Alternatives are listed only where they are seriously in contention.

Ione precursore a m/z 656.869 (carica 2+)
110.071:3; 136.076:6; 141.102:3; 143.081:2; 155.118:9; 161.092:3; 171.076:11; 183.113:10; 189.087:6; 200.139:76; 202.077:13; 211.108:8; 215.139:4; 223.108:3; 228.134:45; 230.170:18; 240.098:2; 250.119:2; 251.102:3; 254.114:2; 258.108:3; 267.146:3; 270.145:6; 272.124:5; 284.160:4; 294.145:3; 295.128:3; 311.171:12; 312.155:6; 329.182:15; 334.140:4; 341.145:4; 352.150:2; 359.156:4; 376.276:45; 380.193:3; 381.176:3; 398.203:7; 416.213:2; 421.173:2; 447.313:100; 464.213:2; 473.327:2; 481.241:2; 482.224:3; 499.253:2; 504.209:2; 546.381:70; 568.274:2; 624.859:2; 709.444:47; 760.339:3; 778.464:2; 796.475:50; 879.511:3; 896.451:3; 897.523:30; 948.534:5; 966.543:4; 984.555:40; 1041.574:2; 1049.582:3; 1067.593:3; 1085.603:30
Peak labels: 376.28 = y1, 447.31 = y2, 546.38 = y3, 709.44 = y4, 796.48 = y5, 897.52 = y6, 984.56 = y7, 1085.60 = y8, 228.13 = b2, 329.18 = b3, 416.21 = b4, 778.46 = y5-H2O, 879.51 = y6-H2O, 966.54 = y7-H2O, 1067.59 = y8-H2O, 211.11 = b2-NH3, 311.17 = b3-H2O, 312.16 = b3-NH3, 398.20 = b4-H2O, 499.25 = b5-H2O, 200.14 = a2, 161.09 = int TS-CO, 171.08 = int TS-H2O, 189.09 = int TS, 215.14 = int LT, 223.11 = int SY-CO, 251.10 = int SY, 334.14 = int TSY-H2O, 352.15 = int TSY, 136.08 = Imm-Y, 230.17 = intact tag
Best match: NLTSTSYVAK(+229.16)
Confidence: almost certain, 99%
Modified residues: a TMT 6/10/11-plex tag on K10
Elemental formula: C55[13C]4H98N13[15N]O19
Explained intensity: 84%
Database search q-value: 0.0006
Protein: Large ribosomal subunit protein bL35 (rpmI, A0A411DN25)
Position in protein: 43-52

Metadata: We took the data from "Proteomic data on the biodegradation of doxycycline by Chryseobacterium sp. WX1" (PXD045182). The specimen is from Chryseobacterium sp. P567. Proteins were subjected to digestion with trypsin. Recorded with HCD fragmentation (instrument: Orbitrap Exploris 480).